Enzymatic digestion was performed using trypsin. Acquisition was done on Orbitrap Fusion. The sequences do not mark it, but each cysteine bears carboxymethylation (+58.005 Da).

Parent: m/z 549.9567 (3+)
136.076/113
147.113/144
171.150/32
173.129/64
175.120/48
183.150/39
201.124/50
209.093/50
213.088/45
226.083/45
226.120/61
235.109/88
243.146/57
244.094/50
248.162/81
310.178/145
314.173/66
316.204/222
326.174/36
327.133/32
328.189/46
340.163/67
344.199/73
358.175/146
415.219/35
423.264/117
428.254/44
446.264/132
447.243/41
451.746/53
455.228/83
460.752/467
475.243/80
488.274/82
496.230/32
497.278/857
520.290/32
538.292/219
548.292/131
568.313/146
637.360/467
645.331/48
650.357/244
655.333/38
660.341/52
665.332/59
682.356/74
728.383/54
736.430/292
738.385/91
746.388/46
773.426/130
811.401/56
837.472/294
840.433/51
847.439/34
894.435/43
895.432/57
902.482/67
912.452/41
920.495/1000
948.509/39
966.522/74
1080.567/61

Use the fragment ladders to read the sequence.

The neutral mass of the precursor (m/z 549.9567, 3+) is 1646.848 Da.

Beginning at water plus a proton (19.018), read the y ions from the C-terminus:
y1 147.113: +128.095 = K
y2 310.178: +163.065 = Y
y3 423.264: +113.086 = L/I
y4 538.292: +115.028 = D
y5 637.360: +99.068 = V
y6 736.430: +99.070 = V
y7 837.472: +101.042 = T
y8 966.522: +129.050 = E
y9 1080.567: +114.045 = N
Gap from the last y ion to MH+: 567.29 = a gap, left open

b fragments, read from the N-terminus, starting with one proton (1.007):
b2 243.146: +242.139 = possibly E + L/I, or K + N (order not shown)
b3 358.175: +115.029 = D
b4 455.228: +97.053 = P
b5 568.313: +113.085 = L/I
b6 682.356: +114.043 = N
b7 811.401: +129.045 = E
b8 912.452: +101.051 = T

Together the steps give [242.139 Da]DPLNETVVDLYK, with each open stretch written as its mass. Any L could be I.

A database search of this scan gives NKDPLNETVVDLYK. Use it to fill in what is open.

242.139 = NK (calculated 242.138)
Total: 1646.852 Da calculated, 1646.848 Da from the precursor.

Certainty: very strong, 99%
Identified fragments:
  136.076 Y immonium
  147.113 y1
  226.120 b2-NH3
  243.146 b2
  310.178 y2
  314.173 int. VVD
  326.174 int. DPL
  328.189 int. VDL
  340.163 b3-H2O
  358.175 b3
  415.219 int. TVVD
  423.264 y3
  455.228 b4
  538.292 y4
  568.313 b5
  637.360 y5
  665.332 b6-NH3
  682.356 b6
  736.430 y6
  811.401 b7
  837.472 y7
  894.435 b8-H2O
  912.452 b8
  948.509 y8-H2O
  966.522 y8
  1080.567 y9